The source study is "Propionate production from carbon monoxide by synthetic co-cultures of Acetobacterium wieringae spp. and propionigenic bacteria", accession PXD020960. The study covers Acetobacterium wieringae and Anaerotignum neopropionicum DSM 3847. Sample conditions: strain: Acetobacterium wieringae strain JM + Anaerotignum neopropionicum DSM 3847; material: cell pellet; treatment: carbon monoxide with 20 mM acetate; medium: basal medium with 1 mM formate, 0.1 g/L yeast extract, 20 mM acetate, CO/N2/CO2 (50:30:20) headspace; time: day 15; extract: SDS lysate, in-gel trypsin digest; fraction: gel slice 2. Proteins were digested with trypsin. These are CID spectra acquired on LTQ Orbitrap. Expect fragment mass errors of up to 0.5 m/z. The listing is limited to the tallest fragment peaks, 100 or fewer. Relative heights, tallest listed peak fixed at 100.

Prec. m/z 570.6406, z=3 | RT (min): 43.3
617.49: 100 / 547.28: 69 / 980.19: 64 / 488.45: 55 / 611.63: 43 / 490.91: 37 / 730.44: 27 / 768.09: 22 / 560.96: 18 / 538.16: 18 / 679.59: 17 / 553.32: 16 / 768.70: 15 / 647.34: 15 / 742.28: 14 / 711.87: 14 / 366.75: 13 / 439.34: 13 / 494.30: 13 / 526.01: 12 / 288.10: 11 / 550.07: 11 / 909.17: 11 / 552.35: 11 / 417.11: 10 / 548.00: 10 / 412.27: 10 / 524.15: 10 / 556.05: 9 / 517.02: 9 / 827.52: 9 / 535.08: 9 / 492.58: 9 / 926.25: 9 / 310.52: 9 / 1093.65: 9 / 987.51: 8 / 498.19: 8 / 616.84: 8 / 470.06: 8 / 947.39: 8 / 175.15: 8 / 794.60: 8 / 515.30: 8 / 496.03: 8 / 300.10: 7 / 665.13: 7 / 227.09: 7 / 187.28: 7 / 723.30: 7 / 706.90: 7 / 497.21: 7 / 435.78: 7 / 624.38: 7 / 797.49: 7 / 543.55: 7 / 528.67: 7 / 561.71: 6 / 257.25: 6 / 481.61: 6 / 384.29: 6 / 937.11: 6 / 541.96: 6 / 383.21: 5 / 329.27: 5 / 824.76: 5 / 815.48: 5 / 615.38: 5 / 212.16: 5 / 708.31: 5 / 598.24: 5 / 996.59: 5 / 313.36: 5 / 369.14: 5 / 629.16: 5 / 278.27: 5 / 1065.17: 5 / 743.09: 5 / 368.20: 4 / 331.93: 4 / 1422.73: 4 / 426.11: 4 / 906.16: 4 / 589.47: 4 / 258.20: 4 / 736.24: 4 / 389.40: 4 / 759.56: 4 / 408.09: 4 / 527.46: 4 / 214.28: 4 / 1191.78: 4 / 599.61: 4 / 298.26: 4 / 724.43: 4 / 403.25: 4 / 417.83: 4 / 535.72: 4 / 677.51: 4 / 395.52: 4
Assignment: LIANPDVADAIEAEIR
Chance of being right: 99%
Alternative assignments: none close
PTMs: none
Precursor mass error: +0.2 ppm
Intensity explained: 54%
From protein: Protein RecA (recA, A0A1F2PDI5)
Neutral mass: 1708.900 Da
Order not shown by the fragments: P5-D6, A8-D9
Matched peaks:
ion	m/z
y(1)	175.15
b(2)	227.09
y(2)	288.10
b(3)	298.26
b(4)	412.27
y(3)	417.11
y(4)-H2O	470.06
y(4)	488.45
b(10)++	490.91
y(9)++	494.30
b(11)-H2O++	538.16
b(11)++	547.28
b(12)++	611.63
y(5)	617.49
b(6)	624.38
b(13)++	647.34
y(13)++	706.90
b(14)++	711.87
b(7)	723.30
b(7) isotope	724.43
y(6)	730.44
y(14)++	742.28
b(15)++	768.70
b(9)	909.17
b(10)	980.19
y(9)	987.51
b(11)	1093.65
b(14)	1422.73